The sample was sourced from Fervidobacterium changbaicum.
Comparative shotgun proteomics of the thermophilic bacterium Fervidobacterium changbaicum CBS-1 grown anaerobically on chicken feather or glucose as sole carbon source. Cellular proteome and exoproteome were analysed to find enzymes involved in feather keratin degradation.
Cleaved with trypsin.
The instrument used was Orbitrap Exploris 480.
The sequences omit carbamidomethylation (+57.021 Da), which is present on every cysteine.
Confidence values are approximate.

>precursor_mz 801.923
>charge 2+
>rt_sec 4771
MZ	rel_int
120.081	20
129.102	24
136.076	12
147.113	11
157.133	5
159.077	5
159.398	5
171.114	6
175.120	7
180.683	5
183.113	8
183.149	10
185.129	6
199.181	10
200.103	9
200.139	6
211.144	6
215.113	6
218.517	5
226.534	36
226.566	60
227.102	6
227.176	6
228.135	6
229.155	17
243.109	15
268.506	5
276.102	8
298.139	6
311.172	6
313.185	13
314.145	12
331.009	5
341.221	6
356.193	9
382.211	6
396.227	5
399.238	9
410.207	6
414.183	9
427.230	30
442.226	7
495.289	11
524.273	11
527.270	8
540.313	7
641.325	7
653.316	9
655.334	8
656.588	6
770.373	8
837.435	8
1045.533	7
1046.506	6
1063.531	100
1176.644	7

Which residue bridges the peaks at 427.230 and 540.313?
The difference is 113.083, which corresponds to leucine or isoleucine (L/I), residue mass 113.084.

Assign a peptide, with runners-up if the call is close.
IAQNIPEAIETFEK, probability 99%

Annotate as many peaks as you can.
y9 1063.531, b4 427.230, y1-H2O 129.102, Imm-F 120.081, b3 313.185, int(AQN) 314.145, y4 524.273, y1 147.113, a4 399.238, y5 653.316, int(QNI) 356.193, y9-H2O 1045.533, b5 540.313, b2 185.129, b4-NH3 410.207, y9-NH3 1046.506, int(PEA) 298.139, a2 157.133

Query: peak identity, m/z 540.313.
The ion b5 accounts for m/z 540.313: the first 5 residues (IAQNI), charge 1+.

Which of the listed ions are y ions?
y1, y4, y5 and y9.